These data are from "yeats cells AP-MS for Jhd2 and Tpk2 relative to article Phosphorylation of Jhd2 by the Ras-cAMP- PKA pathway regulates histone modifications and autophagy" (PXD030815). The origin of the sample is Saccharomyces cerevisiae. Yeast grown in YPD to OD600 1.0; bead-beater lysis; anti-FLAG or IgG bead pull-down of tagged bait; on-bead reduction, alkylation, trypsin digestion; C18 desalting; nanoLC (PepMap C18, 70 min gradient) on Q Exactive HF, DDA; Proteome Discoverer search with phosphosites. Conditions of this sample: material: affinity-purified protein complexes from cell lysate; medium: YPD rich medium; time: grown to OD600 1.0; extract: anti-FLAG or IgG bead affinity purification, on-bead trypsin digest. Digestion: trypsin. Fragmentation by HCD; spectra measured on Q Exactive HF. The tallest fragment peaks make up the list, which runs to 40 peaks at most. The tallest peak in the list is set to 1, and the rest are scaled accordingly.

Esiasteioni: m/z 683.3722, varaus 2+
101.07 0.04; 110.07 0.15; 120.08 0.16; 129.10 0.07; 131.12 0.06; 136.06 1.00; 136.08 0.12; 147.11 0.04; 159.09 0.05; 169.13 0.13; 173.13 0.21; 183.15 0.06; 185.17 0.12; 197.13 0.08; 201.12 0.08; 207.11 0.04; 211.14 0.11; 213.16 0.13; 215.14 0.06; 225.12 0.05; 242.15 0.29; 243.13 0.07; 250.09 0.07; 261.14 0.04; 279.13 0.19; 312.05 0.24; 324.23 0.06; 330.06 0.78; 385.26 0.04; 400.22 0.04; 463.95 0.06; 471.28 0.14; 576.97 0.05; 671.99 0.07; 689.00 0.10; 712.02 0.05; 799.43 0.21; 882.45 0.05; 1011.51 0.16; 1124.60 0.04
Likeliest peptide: LQLPDPTTDLPR
How sure: moderate, 80%
Also possible: none found
Precursor neutral mass: 1364.730 Da
Peak annotations: 242.15 = b2, 799.43 = y7, 1011.51 = y9, 225.12 = b2-NH3, 400.22 = y7 2+, 101.07 = imm(Q), 385.26 = y3, 1124.60 = y10